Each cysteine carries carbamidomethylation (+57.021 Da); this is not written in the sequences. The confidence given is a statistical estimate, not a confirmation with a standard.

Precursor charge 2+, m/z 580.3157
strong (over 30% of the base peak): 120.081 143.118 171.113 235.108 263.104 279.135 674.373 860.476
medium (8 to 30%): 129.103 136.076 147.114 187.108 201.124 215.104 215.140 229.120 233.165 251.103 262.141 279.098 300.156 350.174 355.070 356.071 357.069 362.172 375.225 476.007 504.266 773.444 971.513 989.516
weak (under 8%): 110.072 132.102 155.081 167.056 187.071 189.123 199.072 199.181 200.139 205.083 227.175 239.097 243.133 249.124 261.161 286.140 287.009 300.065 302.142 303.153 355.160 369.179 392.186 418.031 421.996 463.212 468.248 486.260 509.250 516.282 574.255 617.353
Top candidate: GLESVGIELDK - 99%
Molecular formula: C50H86N12O19
Calculated monoisotopic mass: 1158.6132 Da
Error: +3.1 ppm
Explained intensity: 40%
Bonds covered: 9 of 10
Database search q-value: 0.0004
Protein: Dihydrolipoyl dehydrogenase (dldh, Q803L1)
Position in protein: 321-331
Taxon: Danio rerio
Neutral mass: 1158.617 Da
Termini: one end was not made by the enzyme
What each peak is: y1-H2O = 129.103, a2 = 143.118, y1 = 147.114, b2 = 171.113, y2 = 262.141, b3 = 300.156, b4-H2O = 369.179, y3 = 375.225, b5-H2O = 468.248, b5 = 486.260, y4 = 504.266, y5 = 617.353, y6 = 674.373, y7 = 773.444, y8 = 860.476, y9-H2O = 971.513, y9 = 989.516

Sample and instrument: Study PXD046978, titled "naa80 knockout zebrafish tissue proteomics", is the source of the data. Sample organism: Danio rerio. The sample: material: gut; genotype: wild type. Digestion protease: trypsin. The instrument was Orbitrap Exploris 480, and the fragmentation method was HCD.